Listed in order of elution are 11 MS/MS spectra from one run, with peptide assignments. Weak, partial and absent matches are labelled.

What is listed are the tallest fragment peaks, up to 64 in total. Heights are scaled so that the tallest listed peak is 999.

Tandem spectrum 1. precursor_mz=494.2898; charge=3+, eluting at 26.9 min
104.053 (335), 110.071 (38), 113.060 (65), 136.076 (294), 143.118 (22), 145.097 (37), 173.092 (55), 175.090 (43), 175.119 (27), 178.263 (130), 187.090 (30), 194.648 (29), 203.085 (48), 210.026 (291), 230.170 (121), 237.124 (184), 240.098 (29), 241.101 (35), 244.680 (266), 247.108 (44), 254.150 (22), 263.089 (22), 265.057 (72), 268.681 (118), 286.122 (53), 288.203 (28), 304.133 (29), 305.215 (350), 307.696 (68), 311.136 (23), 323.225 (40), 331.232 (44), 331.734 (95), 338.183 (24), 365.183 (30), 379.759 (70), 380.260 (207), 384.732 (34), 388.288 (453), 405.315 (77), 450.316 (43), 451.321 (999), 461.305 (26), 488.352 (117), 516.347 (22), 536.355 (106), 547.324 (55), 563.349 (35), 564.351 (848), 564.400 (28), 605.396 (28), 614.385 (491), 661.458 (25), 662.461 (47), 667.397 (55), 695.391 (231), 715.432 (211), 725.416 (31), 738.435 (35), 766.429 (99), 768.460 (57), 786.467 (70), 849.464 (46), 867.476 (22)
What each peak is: 104.053 imm M; 136.076 imm Y; 145.097 internal AT-CO; 173.092 internal AT; 175.090 internal MA-CO; 203.085 internal MA; 263.089 internal MM; 286.122 internal MAT-H2O; 304.133 internal MAT; 305.215 tag ion; 307.696 y2 2+; 384.732 y4-H2O 2+; 405.315 a1; 451.321 y1; 536.355 a2; 547.324 b2-NH3; 564.351 b2; 614.385 y2; 667.397 a3; 695.391 b3; 715.432 y3; 738.435 a4; 766.429 b4; 768.460 y4-H2O; 786.467 y4; 849.464 b5-H2O; 867.476 b5
Peptide matches:
- K(tmtpro)MMATYK(tmtpro)	moderate, 70%

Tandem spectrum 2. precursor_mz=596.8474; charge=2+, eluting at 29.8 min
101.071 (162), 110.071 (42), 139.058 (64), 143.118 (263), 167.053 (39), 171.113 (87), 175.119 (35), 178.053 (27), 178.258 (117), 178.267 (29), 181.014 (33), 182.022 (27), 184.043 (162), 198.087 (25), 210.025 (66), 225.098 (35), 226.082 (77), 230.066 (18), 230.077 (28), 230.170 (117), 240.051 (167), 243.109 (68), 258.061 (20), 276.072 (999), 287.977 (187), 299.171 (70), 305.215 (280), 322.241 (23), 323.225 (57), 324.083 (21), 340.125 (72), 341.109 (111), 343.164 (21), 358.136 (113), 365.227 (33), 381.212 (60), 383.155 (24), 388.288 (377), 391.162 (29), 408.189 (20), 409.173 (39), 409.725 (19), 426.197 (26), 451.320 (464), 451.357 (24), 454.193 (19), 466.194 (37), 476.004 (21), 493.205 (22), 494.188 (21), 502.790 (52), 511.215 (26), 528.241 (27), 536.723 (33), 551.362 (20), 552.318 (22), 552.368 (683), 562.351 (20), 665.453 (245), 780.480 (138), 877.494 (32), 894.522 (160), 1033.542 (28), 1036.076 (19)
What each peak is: 101.071 imm Q; 143.118 a2; 171.113 b2; 299.171 b3; 305.215 tag ion; 343.164 internal NDL; 358.136 internal QND; 451.320 y1; 502.790 y6-H2O 2+; 511.215 b5-NH3; 528.241 b5; 552.368 y2; 665.453 y3; 780.480 y4; 877.494 y5-NH3; 894.522 y5
Peptide matches:
- GIQNDLTK(tmtpro)	very strong, 99%
Molecular formula: C45[13C]7H90N12[15N]2O17 | Theoretical neutral mass: 1191.6784 Da | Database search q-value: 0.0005 | Order not shown by the fragments: G1-I2

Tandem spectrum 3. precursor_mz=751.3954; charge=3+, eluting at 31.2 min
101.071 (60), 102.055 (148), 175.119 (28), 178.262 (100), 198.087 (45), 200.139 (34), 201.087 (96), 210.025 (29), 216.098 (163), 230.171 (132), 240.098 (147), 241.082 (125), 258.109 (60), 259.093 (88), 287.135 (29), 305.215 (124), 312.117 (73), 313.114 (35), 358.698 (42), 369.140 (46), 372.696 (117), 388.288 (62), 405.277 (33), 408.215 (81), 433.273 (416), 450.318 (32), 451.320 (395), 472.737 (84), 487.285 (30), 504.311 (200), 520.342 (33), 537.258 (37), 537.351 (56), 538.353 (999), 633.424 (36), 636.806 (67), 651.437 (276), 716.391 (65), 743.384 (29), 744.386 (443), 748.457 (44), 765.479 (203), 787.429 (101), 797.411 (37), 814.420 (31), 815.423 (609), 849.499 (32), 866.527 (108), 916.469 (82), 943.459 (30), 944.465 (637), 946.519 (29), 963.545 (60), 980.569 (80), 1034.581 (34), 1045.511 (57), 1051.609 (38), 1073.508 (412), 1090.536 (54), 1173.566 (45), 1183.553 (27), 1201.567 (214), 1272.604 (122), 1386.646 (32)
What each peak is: 101.071 imm Q; 102.055 imm E; 198.087 internal NT-H2O; 201.087 internal EA; 216.098 internal NT; 240.098 internal EQ-H2O; 241.082 internal E(-h2o)E; 258.109 internal EQ; 259.093 internal EE; 287.135 internal ANT; 305.215 tag ion; 312.117 internal AE(-h2o)E; 405.277 a1; 433.273 b1; 451.320 y1; 487.285 b2-NH3; 504.311 b2; 520.342 y2-H2O; 538.353 y2; 633.424 y3-H2O; 651.437 y3; 716.391 a4; 744.386 b4; 748.457 y4-NH3; 765.479 y4; 787.429 a5; 797.411 b5-H2O; 815.423 b5; 849.499 y5-NH3; 866.527 y5; 916.469 a6; 944.465 b6; 963.545 y6-NH3; 980.569 y6; 1034.581 y7-NH3; 1045.511 a7; 1051.609 y7; 1073.508 b7; 1173.566 a8; 1183.553 b8-H2O; 1201.567 b8; 1272.604 b9; 1386.646 b10
Peptide matches:
- (tmtpro)-QAE(-h2o)EAEEQANTNLSK(tmtpro)	weak, 45%
- (tmtpro)-QAEE(-h2o)AEEQANTNLSK(tmtpro)	weak, 45%

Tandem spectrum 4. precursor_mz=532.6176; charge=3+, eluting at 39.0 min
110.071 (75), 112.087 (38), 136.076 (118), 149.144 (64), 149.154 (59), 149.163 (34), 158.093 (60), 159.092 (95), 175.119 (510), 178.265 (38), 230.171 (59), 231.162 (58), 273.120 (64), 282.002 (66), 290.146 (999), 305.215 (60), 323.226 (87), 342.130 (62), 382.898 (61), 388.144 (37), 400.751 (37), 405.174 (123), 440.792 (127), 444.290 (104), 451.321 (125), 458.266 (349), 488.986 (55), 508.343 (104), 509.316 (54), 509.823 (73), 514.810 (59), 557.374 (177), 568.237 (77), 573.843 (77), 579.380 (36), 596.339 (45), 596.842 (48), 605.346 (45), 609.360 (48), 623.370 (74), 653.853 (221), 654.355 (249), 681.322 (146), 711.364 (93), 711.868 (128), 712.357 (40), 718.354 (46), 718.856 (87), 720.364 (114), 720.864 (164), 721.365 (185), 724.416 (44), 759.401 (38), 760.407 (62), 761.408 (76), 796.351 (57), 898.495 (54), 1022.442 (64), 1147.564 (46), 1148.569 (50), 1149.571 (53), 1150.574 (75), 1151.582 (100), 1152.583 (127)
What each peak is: 112.087 imm R-NH3; 136.076 imm Y; 158.093 y1-NH3; 175.119 y1; 231.162 b1 2+; 273.120 y2-NH3; 290.146 y2; 305.215 tag ion; 342.130 internal PED; 388.144 y3-NH3; 400.751 b4 2+; 405.174 y3; 458.266 b5 2+; 514.810 b6 2+; 557.374 b2-NH3; 568.237 y4; 596.339 b7 2+; 596.842 b7 2+ isotope; 653.853 b8 2+; 654.355 b8 2+ isotope; 681.322 y5; 711.364 b9 2+; 711.868 b9 2+ isotope; 796.351 y6; 898.495 b5-NH3; 1022.442 y8
Peptide matches:
- (tmtpro)-RLPEDLYN(deam)DR	very strong, 99%
Molecular formula: C63[13C]7H111N17[15N]2O23 | Theoretical neutral mass: 1594.8276 Da | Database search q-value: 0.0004 | Order not shown by the fragments: P3-E4

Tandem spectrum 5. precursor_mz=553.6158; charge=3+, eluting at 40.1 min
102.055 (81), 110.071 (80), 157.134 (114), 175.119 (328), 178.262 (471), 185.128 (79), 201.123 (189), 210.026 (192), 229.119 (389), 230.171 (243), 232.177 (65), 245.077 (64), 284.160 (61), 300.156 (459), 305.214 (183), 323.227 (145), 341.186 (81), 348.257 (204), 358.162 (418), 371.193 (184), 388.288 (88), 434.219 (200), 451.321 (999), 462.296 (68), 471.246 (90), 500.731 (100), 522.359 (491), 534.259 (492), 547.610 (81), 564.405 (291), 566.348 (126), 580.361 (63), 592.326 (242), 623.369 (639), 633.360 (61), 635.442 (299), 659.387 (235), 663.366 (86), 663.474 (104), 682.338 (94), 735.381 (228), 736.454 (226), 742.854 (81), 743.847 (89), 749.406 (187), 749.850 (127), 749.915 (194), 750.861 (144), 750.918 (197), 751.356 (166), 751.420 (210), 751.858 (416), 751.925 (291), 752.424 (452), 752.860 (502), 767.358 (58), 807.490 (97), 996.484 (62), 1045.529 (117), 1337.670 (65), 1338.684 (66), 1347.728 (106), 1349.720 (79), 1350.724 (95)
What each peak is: 102.055 imm E; 175.119 y1; 305.214 tag ion; 348.257 a1; 434.219 y8 2+; 534.259 y10 2+; 547.610 precursor-H2O 3+; 592.326 b3; 659.387 y6; 663.366 b4; 996.484 y9
Peptide matches:
- (tmtpro)-ATDAEADVASLNR plus a sodium ion in place of a proton (+21.982 Da), site not determined	very weak, 25%

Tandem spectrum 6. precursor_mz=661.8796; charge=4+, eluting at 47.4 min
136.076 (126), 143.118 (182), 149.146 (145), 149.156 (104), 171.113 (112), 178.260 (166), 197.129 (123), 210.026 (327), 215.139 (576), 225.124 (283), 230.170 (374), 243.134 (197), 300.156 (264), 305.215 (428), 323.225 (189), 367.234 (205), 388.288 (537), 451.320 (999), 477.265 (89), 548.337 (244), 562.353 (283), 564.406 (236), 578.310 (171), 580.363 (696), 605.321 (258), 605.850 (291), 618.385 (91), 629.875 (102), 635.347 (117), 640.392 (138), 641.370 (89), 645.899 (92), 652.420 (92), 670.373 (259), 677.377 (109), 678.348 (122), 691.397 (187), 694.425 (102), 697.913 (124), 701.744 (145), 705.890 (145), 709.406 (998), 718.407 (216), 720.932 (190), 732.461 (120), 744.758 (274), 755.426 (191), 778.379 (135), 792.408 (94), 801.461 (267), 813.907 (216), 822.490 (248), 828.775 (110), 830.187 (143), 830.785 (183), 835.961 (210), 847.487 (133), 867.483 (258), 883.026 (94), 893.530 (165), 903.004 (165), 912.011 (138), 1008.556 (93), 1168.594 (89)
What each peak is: 143.118 internal LG-CO; 171.113 internal LG; 215.139 a2; 225.124 b2-H2O; 243.134 b2; 300.156 b3; 305.215 tag ion; 451.320 y1; 548.337 internal K(tmtpro)D; 562.353 y2-H2O; 580.363 y2; 677.377 internal EK(tmtpro)D; 691.397 y3-H2O; 701.744 y10 3+; 709.406 y3; 720.932 y7 2+; 732.461 internal GLEK(tmtpro); 744.758 y11 3+; 792.408 internal EK(tmtpro)DD; 801.461 y13 3+; 822.490 y4; 835.961 y9 2+; 867.483 b10-H2O 2+; 893.530 y5; 903.004 b11-H2O 2+; 912.011 b11 2+; 1008.556 y6
Peptide matches:
- ELGLEK(tmtpro)DDK(tmtpro)DAIEEK(tmtpro)	very strong, 99%
Molecular formula: C97[13C]21H197N21[15N]6O39 | Theoretical neutral mass: 2643.4789 Da | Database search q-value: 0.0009 | Order not shown by the fragments: E1-L2

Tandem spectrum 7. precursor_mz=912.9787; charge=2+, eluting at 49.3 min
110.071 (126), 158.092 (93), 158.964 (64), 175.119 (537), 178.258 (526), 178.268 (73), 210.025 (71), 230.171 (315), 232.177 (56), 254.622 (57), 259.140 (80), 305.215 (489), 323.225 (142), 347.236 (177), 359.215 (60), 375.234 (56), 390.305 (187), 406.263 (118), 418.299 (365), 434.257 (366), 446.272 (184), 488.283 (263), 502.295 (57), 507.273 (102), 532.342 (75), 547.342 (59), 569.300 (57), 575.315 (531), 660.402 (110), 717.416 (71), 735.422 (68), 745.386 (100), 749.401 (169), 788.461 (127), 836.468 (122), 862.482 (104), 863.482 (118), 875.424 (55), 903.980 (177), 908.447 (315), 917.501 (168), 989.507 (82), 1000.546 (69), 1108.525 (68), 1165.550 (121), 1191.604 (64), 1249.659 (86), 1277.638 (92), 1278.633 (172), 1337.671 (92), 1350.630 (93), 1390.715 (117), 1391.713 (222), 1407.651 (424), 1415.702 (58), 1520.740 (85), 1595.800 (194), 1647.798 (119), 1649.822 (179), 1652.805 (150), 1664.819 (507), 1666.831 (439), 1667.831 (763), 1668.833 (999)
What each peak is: 158.092 y1-NH3; 175.119 y1; 305.215 tag ion; 390.305 a1; 418.299 b1; 488.283 y4; 532.342 b3; 660.402 b4; 717.416 b5; 745.386 y7; 788.461 b6; 908.447 y8; 917.501 b7; 1108.525 y10; 1165.550 y11; 1191.604 b10-NH3; 1337.671 b11; 1350.630 y13; 1407.651 y14
Peptide matches:
- (tmtpro)-IGGQGAEYGAEALER	moderate, 75%

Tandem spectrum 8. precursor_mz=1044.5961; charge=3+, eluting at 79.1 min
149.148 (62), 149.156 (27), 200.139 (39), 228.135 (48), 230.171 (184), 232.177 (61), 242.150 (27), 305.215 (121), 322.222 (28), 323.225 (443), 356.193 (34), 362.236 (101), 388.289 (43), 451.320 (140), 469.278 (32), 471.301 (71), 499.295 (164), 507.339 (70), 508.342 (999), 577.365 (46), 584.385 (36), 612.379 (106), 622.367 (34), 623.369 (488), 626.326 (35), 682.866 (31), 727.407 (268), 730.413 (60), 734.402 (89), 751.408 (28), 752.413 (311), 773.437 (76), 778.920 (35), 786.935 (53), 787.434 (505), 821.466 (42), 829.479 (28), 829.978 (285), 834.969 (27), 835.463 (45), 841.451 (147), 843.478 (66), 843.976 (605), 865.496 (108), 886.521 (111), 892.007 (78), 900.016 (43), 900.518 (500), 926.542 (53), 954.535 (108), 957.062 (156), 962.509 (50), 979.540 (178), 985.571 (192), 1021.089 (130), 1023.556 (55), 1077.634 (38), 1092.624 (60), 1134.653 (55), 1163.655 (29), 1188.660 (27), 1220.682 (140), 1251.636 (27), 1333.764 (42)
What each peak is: 242.150 internal IGA; 305.215 tag ion; 356.193 internal GAIN; 451.320 y1; 508.342 y2; 623.369 y3; 734.402 y4-H2O; 752.413 y4; 865.496 y5; 962.509 y6-NH3; 979.540 y6; 985.571 y16-H2O 2+; 1092.624 y7; 1163.655 y8; 1220.682 y9; 1333.764 y10
Peptide matches:
- (tmtpro)-FRGHLDNISNNLLIGAINIEN(deam)GK(tmtpro)	strong, 90%
Molecular formula: C126[13C]14H229N35[15N]4O41 | Theoretical neutral mass: 3130.7384 Da | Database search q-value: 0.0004 | Order not shown by the fragments: F1-L13

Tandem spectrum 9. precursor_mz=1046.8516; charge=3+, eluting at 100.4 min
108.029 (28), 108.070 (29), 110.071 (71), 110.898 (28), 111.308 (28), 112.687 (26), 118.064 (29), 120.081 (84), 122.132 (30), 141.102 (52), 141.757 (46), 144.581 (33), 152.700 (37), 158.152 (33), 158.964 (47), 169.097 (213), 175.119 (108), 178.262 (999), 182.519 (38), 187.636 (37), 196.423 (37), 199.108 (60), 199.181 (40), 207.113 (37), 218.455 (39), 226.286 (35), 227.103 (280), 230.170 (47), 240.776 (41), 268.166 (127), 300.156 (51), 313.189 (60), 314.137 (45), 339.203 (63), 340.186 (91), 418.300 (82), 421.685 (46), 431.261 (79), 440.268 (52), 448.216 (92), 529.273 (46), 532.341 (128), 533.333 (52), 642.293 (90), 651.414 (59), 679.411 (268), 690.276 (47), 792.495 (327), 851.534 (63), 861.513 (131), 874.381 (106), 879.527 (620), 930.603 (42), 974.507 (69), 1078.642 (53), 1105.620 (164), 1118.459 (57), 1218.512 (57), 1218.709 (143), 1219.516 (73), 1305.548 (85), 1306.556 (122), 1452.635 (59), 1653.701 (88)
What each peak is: 110.071 imm H; 120.081 imm F; 141.102 internal PA-CO; 169.097 internal PA; 175.119 y1; 199.108 internal PE-CO; 227.103 internal PE; 268.166 internal PAV; 300.156 internal VAE; 314.137 internal SPE; 339.203 internal PAVA; 340.186 internal PEL; 418.300 b1; 448.216 y4; 532.341 b2; 642.293 y6; 651.414 a3; 679.411 b3; 792.495 b4; 851.534 a5; 861.513 b5-H2O; 874.381 y8; 879.527 b5; 1105.620 b7; 1118.459 y10; 1218.709 b8; 1219.516 y11; 1306.556 y12; 1653.701 y15
Peptide matches:
- (tmtpro)-LNFLSPELPAVAEFSTN(deam)ETMGHSADR	weak, 60%
- (tmtpro)-LNFLSPELPAVAEFSTNETMGHSADR picked at isotope +1	very weak, 5%

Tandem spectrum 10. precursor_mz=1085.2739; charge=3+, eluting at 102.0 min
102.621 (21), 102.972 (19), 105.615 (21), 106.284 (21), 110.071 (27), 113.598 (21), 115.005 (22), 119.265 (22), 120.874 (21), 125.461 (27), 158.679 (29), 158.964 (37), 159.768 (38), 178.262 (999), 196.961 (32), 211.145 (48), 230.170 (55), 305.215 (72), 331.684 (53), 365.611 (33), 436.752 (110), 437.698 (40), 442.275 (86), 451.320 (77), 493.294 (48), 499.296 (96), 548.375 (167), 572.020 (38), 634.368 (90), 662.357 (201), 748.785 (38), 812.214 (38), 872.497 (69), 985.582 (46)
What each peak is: 110.071 imm H; 305.215 tag ion; 331.684 b3 2+; 436.752 b5 2+; 442.275 b1; 451.320 y1; 493.294 b6 2+; 499.296 b2; 634.368 a3; 662.357 b3; 872.497 b5; 985.582 b6
Peptide matches:
- (tmtpro)-HGYPLILYDVFPDVC(cam)K(tmtpro)EFK(tmtpro) picked at isotope +1	strong, 85%
Molecular formula: C136[13C]21H237N27[15N]6O38S | Theoretical neutral mass: 3251.7875 Da | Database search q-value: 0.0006 | Order not shown by the fragments: P4-L5, L7-F18

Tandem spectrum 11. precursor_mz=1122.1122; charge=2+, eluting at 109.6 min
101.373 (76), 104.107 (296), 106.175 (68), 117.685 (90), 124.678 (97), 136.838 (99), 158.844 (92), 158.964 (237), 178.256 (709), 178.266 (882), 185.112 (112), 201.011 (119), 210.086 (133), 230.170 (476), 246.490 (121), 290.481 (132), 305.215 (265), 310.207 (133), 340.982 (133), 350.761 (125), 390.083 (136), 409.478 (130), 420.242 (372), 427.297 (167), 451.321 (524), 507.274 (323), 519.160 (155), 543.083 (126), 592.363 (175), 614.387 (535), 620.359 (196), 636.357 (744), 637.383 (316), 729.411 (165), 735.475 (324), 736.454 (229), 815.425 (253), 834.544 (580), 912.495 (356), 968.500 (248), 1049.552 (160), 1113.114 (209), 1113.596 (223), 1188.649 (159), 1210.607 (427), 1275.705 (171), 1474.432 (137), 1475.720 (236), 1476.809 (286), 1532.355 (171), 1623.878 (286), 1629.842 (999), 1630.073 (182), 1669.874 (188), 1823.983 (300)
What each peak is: 305.215 tag ion; 420.242 b1; 451.321 y1; 507.274 b2; 592.363 a3; 614.387 y2; 620.359 b3; 912.495 y13 2+; 968.500 b6; 1049.552 y6; 1113.114 precursor-H2O 2+; 1113.596 precursor-NH3 2+; 1476.809 y10; 1623.878 y11; 1629.842 b12; 1823.983 y13
Peptide matches:
- (tmtpro)-DSIFSNLIGQLDYK(tmtpro) with a sodium ion in place of a proton (+21.982 Da); the site is not settled	strong, 90%

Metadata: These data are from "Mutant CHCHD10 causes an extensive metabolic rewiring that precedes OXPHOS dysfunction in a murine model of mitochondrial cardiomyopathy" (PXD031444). This sample is of Mus musculus origin. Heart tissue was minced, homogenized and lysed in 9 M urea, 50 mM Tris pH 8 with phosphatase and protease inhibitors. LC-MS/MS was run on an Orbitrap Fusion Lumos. Recorded for this sample: material: heart. The peptides result from digestion with trypsin. The measurements used Orbitrap Fusion Lumos as the mass spectrometer and HCD for fragmentation.